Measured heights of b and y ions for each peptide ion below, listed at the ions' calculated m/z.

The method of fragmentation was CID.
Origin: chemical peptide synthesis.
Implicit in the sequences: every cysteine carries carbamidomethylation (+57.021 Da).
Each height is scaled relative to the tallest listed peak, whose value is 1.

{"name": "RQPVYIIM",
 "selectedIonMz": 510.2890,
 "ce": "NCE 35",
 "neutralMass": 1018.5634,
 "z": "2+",
 "peakList": [[150.058,0.040,"y1"],[263.142,0.120,"y2"],[285.167,0.020,"b2"],[376.226,0.020,"y3"],[379.221,0.200,"b6 2+"],[435.763,1.000,"b7 2+"],[481.288,0.320,"b4"],[539.290,0.030,"y4"],[644.352,0.060,"b5"],[757.436,0.340,"b6"],[870.520,0.240,"b7"]]}

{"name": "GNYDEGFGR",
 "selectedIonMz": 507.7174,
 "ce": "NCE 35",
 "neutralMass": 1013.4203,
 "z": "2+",
 "peakList": [[172.072,0.231,"b2"],[175.119,0.046,"y1"],[232.140,0.415,"y2"],[335.135,0.261,"b3"],[379.209,0.200,"y3"],[422.185,0.477,"y7 2+"],[436.230,0.954,"y4"],[450.162,0.215,"b4"],[479.207,0.108,"y8 2+"],[565.273,0.677,"y5"],[579.205,0.277,"b5"],[636.226,0.062,"b6"],[680.300,1.000,"y6"],[783.294,0.154,"b7"],[840.316,0.031,"b8"],[843.363,0.800,"y7"]]}

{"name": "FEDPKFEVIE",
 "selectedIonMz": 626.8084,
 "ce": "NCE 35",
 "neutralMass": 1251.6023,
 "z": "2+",
 "peakList": [[261.145,0.210,"y2"],[277.118,0.160,"b2"],[360.213,0.010,"y3"],[392.145,0.200,"b3"],[488.753,0.020,"y8 2+"],[489.255,0.030,"y4"],[496.740,0.160,"b8 2+"],[553.274,0.680,"y9 2+"],[617.293,0.230,"b5"],[764.361,0.030,"b6"],[861.472,0.290,"y7"],[893.404,0.070,"b7"],[976.499,0.400,"y8"],[992.472,1.000,"b8"],[1105.541,0.650,"y9"]]}

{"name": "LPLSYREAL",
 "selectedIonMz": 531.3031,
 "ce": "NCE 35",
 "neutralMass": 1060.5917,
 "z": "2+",
 "peakList": [[211.144,0.090,"b2"],[324.228,0.040,"b3"],[411.260,0.020,"b4"],[426.235,0.040,"y7 2+"],[430.237,0.020,"b7 2+"],[465.756,0.270,"b8 2+"],[474.761,1.000,"y8 2+"],[488.283,0.040,"y4"],[651.346,0.100,"y5"],[730.425,0.010,"b6"],[738.378,0.300,"y6"],[851.462,0.240,"y7"],[859.467,0.010,"b7"],[930.504,0.030,"b8"],[948.515,0.070,"y8"]]}

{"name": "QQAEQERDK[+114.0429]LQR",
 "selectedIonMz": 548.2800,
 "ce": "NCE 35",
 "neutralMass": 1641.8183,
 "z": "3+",
 "peakList": [[175.119,0.040,"y1"],[257.124,0.020,"b2"],[303.178,0.060,"y2"],[329.703,0.060,"y4 2+"],[387.217,0.010,"y5 2+"],[416.262,0.090,"y3"],[435.707,0.020,"b7 2+"],[457.204,0.030,"b4"],[465.267,0.280,"y6 2+"],[493.220,0.020,"b8 2+"],[529.789,0.330,"y7 2+"],[585.263,0.130,"b5"],[593.818,0.480,"y8 2+"],[658.399,0.590,"y4"],[670.831,0.010,"b10 2+"],[693.858,1.000,"y10 2+"],[734.861,0.030,"b11 2+"],[757.887,0.020,"y11 2+"],[773.426,0.040,"y5"]]}